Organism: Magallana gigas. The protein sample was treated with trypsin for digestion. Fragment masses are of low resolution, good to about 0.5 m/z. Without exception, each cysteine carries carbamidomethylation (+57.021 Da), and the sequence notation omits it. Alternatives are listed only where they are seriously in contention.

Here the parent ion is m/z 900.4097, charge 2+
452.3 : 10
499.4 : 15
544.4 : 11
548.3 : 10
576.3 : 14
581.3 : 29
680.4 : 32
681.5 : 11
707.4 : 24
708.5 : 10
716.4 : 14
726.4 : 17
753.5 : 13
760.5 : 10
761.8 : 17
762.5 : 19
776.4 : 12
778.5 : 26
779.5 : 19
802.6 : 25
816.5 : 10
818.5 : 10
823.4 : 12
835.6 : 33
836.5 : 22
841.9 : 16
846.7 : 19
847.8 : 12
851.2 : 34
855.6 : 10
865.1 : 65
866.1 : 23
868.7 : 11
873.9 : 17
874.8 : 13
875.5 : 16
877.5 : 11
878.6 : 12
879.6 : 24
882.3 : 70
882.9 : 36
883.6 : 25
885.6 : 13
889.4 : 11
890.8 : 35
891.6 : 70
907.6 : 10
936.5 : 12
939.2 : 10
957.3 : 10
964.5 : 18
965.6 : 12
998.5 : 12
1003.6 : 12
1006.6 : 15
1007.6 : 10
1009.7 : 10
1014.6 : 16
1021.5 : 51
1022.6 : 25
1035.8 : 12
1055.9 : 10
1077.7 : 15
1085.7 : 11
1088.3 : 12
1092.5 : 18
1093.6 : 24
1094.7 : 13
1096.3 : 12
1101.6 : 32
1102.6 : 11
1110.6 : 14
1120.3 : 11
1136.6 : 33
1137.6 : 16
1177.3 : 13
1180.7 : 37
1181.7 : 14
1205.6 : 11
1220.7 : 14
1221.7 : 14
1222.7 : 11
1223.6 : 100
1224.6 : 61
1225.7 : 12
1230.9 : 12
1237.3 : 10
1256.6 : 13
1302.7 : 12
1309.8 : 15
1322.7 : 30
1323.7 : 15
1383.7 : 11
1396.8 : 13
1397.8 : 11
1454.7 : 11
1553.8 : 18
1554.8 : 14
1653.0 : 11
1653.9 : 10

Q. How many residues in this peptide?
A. The peptide has 16 residues.

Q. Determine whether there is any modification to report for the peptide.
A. The answer is no.

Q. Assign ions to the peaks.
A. y4 at 452.3; y5 at 581.3; y6 at 680.4; y6 13C at 681.5; b6 at 707.4; b6 13C at 708.5; precursor-18^2 at 891.6; y8 at 907.6; y9 at 1006.6; y9 13C at 1007.6; b9 at 1021.5; b9 13C at 1022.6; y10 at 1093.6; y10 13C at 1094.7; y11 at 1180.7; y11 13C at 1181.7; y12 at 1309.8; y13 at 1396.8; y13 13C at 1397.8

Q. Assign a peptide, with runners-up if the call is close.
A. CNESESSVQVVESFAK, 0.99